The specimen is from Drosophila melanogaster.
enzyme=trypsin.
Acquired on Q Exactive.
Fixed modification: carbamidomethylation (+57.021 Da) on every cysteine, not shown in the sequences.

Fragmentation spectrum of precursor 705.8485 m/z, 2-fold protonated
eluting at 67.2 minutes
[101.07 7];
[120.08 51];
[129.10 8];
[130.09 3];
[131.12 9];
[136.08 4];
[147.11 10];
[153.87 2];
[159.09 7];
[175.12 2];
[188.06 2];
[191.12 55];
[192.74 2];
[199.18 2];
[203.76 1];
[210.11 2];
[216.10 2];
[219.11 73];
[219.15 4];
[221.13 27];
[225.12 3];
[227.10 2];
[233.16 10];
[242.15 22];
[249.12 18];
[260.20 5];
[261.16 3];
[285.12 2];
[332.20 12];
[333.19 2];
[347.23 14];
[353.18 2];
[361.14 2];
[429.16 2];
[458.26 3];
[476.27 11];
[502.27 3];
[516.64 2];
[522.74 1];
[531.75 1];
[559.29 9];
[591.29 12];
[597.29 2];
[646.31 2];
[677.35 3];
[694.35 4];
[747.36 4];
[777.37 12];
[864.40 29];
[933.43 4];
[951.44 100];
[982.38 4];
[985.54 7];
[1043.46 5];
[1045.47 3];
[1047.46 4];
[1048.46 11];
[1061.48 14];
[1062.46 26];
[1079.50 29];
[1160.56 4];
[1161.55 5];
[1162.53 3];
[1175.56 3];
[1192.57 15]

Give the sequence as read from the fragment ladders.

The precursor at m/z 705.8485, charge 2+, has a neutral mass of 1409.682 Da.

In the y series, reading runs from the C-terminus and begins at water plus a proton (19.018):
y1 147.11: +128.09 = K
y2 260.20: +113.09 = L/I
y3 347.23: +87.03 = S
y4 476.27: +129.04 = E
y5 591.29: +115.02 = D
y6 777.37: +186.08 = W
y7 864.40: +87.03 = S
y8 951.44: +87.04 = S
y9 1079.50: +128.06 = Q
y10 1192.57: +113.07 = L/I
Between the last y ion and the whole peptide (MH+): 218.12 = a gap consistent with A + F

The b-ion series, read from the N-terminus, with a start of 1.007 (one proton):
b2 219.11: +218.10 = a gap consistent with A + F
b3 332.20: +113.09 = L/I

That gives [gap 218.10]LQSSWDESLK; these steps do not settle the rest. Leu and Ile weigh the same, so both are written L.

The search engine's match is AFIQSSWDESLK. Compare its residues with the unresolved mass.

Gap 218.10 -> AF (218.106)
The whole peptide comes to 1409.683 Da, against 1409.682 measured.

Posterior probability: 0.99
Matched peaks: y8+ (951.44) | b2+ (219.11) | a2+ (191.12) | immonium F (120.08) | y9+ (1079.50) | y7+ (864.40) | y9-NH3+ (1062.46) | int(IQ) (242.15) | y10+ (1192.57) | y9-H2O+ (1061.48) | y3+ (347.23) | b3+ (332.20) | y6+ (777.37) | y5+ (591.29) | y4+ (476.27) | int(FI-CO) (233.16) | y1+ (147.11) | y1-H2O+ (129.10) | immonium Q (101.07) | immonium W (159.09) | y2+ (260.20) | y8-H2O+ (933.43) | y4-H2O+ (458.26) | int(FI) (261.16) | y1-NH3+ (130.09) | y10-NH3+ (1175.56) | int(QS) (216.10) | y9-NH3++ (531.75)